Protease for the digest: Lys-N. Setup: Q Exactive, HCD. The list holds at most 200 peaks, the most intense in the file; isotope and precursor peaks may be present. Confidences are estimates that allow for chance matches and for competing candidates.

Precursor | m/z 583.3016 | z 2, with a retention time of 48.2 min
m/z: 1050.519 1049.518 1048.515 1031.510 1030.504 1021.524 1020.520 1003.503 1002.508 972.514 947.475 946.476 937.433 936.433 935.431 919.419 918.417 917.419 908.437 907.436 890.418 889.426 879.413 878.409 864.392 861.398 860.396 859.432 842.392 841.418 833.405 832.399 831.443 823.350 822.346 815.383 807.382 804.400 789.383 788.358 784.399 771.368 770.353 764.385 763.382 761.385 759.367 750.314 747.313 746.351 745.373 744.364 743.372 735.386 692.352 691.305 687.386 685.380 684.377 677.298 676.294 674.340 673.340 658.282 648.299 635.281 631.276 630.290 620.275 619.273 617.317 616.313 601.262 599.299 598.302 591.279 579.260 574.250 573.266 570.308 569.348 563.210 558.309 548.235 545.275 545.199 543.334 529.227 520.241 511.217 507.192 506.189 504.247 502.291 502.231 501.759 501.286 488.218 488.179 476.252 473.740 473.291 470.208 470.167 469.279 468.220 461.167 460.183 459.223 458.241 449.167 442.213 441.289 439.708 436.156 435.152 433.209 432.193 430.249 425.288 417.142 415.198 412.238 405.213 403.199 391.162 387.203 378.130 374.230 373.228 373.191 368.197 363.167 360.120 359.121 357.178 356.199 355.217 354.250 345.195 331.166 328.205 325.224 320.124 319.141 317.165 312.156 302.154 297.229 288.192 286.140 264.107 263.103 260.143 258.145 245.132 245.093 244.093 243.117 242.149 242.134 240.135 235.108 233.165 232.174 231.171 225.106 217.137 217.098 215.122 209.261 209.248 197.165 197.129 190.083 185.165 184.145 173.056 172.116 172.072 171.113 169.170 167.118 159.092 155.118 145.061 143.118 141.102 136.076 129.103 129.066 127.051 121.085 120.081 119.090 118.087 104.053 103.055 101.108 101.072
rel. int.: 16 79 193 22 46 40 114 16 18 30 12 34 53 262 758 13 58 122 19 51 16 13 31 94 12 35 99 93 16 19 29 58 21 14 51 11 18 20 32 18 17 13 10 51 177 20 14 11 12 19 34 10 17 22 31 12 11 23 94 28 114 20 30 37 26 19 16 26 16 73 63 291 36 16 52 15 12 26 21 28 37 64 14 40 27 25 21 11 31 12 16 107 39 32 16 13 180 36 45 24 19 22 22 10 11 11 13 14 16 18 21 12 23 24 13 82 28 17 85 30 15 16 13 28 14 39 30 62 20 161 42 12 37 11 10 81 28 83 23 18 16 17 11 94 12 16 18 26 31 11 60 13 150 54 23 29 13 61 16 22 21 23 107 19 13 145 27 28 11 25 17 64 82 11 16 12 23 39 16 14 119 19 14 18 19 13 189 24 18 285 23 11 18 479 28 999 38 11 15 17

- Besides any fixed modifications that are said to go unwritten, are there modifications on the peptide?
  None to report.

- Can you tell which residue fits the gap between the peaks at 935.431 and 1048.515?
  The residue mass of leucine or isoleucine (L/I) is 113.084, which matches the gap of 113.084.

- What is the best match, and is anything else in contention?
  KMLGADFDGLV (confidence 0.99)

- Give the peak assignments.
  101.072: internal GA-CO; 101.108: a_1; 104.053: imm(M); 118.087: y_1; 119.090: y_1 13C; 120.081: imm(F); 121.085: imm(F) 13C; 129.066: internal GA; 143.118: internal LG-CO; 145.061: internal DG-CO; 171.113: internal LG; 172.116: internal LG 13C; 173.056: internal DG; 217.137: internal ML-CO; 231.171: y_2; 232.174: y_2 13C; 235.108: internal DF-CO; 242.134: b_2-H2O; 242.149: internal LGA; 243.117: b_2-NH3; 244.093: internal GAD; 245.132: internal ML; 260.143: b_2; 263.103: internal DF; 264.107: internal DF 13C; 286.140: internal DGL; 288.192: y_3; 302.154: internal MLG; 320.124: internal FDG; 355.217: b_3-H2O; 356.199: b_3-NH3; 357.178: internal LGAD; 373.191: b_7-H2O²⁺; 373.228: b_3; 374.230: b_3 13C; 378.130: internal DFD; 391.162: internal GADF; 412.238: b_4-H2O; 430.249: b_4; 433.209: internal FDGL; 435.152: internal DFDG; 436.156: internal DFDG 13C; 439.708: b_8²⁺; 449.167: internal ADFD; 468.220: b_9²⁺; 473.291: a_5; 501.286: b_5; 502.291: b_5 13C; 598.302: b_6-H2O; 616.313: b_6; 617.317: b_6 13C; 735.386: a_7; 745.373: b_7-H2O; 746.351: b_7-NH3; 763.382: b_7; 764.385: b_7 13C; 860.396: b_8-H2O; 861.398: b_8-H2O 13C; 878.409: b_8; 879.413: b_8 13C; 907.436: a_9; 908.437: a_9 13C; 917.419: b_9-H2O; 918.417: b_9-H2O 13C; 919.419: b_9-H2O 13C2; 935.431: b_9; 936.433: b_9 13C; 937.433: b_9 13C2; 1020.520: a_10; 1021.524: a_10 13C; 1030.504: b_10-H2O; 1031.510: b_10-H2O 13C; 1048.515: b_10; 1049.518: b_10 13C; 1050.519: b_10 13C2

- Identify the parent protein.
  Thioredoxin (BOX15_Mlig015572g1, A0A267H3K2), residues 88 to 98 (other genes whose proteins hold it: 1).